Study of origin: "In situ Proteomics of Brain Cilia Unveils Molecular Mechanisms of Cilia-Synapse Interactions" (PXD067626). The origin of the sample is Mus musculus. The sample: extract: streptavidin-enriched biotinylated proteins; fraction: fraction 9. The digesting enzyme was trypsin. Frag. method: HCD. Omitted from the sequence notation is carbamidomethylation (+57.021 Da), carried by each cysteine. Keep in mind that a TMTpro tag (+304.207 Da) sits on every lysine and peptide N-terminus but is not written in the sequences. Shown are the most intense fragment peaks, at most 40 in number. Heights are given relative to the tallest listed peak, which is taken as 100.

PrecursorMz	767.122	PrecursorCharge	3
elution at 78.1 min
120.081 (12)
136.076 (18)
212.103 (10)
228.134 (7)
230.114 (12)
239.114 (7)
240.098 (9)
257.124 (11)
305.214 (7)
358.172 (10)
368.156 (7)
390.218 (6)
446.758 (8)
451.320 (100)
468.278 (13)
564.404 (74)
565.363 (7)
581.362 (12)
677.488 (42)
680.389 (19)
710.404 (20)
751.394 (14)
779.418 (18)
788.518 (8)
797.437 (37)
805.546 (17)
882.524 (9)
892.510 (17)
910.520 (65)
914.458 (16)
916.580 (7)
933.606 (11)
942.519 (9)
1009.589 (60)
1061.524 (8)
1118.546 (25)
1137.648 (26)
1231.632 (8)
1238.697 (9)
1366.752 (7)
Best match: YLESLVQTQQQLIK - 99%
Formula: C92[13C]14H177N21[15N]4O30
Theoretical neutral mass: 2298.3444 Da
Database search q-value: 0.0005
From protein: Sorting nexin-2 (Snx2, Q9CWK8)
Location: 493-506
Organism: Mus musculus
Precursor neutral mass: 2298.344 Da
Annotation:
120.081 (12) <unassigned>
136.076 (18) <imm Y>
212.103 (10) <QT-H2O internal>
228.134 (7) <VQ internal>
230.114 (12) <QT internal>
239.114 (7) <unassigned>
240.098 (9) <unassigned>
257.124 (11) <QQ internal>
305.214 (7) <intact tag>
358.172 (10) <QTQ internal>
368.156 (7) <unassigned>
390.218 (6) <unassigned>
446.758 (8) <unassigned>
451.320 (100) <y(1)>
468.278 (13) <b(1)>
564.404 (74) <y(2)>
565.363 (7) <unassigned>
581.362 (12) <b(2)>
677.488 (42) <y(3)>
680.389 (19) <unassigned>
710.404 (20) <b(3)>
751.394 (14) <unassigned>
779.418 (18) <b(4)-H2O>
788.518 (8) <y(4)-NH3>
797.437 (37) <b(4)>
805.546 (17) <y(4)>
882.524 (9) <a(5)>
892.510 (17) <b(5)-H2O>
910.520 (65) <b(5)>
914.458 (16) <unassigned>
916.580 (7) <y(5)-NH3>
933.606 (11) <y(5)>
942.519 (9) <unassigned>
1009.589 (60) <b(6)>
1061.524 (8) <unassigned>
1118.546 (25) <unassigned>
1137.648 (26) <b(7)>
1231.632 (8) <unassigned>
1238.697 (9) <b(8)>
1366.752 (7) <b(9)>